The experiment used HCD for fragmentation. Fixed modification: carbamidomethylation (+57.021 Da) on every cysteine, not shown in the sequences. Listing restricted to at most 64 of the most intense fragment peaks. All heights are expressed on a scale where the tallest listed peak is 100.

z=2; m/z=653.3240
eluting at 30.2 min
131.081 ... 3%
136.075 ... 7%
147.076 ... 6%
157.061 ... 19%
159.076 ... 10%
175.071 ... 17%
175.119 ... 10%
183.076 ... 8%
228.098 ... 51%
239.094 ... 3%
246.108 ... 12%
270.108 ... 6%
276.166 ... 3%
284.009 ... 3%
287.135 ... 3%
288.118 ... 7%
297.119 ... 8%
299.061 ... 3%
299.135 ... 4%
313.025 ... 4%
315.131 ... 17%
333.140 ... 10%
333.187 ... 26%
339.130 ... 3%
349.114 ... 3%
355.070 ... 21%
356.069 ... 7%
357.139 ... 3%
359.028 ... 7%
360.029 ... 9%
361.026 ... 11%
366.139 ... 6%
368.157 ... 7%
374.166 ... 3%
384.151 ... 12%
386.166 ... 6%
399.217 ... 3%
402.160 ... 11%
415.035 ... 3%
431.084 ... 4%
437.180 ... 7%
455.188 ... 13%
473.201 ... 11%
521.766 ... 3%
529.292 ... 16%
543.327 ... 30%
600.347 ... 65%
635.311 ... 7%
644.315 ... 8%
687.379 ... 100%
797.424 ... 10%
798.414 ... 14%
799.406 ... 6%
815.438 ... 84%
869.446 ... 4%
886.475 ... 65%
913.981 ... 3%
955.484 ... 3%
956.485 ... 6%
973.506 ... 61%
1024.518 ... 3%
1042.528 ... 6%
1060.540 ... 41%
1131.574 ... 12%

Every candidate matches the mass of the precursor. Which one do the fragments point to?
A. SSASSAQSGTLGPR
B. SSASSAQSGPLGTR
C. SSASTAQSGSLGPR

SSASSAQSGPLGTR, option B. Count the b and y ions that match: 12 for A, 14 for B and 7 for C.

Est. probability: 99%
Peak annotations: 131.081 is internal SA-CO | 147.076 is a2 | 157.061 is b2-H2O | 159.076 is internal SA | 175.071 is b2 | 175.119 is y1 | 228.098 is b3-H2O | 246.108 is b3 | 276.166 is y2 | 287.135 is internal SAQ | 315.131 is b4-H2O | 333.140 is b4 | 333.187 is y3 | 374.166 is internal SSAQ | 399.217 is y8-H2O^2 | 402.160 is b5-H2O | 473.201 is b6-H2O | 521.766 is y11-H2O^2 | 543.327 is y5 | 600.347 is y6 | 644.315 is p-H2O^2 | 687.379 is y7 | 797.424 is y8-H2O | 798.414 is y8-NH3 | 815.438 is y8 | 869.446 is y9-NH3 | 886.475 is y9 | 956.485 is y10-NH3 | 973.506 is y10 | 1042.528 is y11-H2O | 1060.540 is y11 | 1131.574 is y12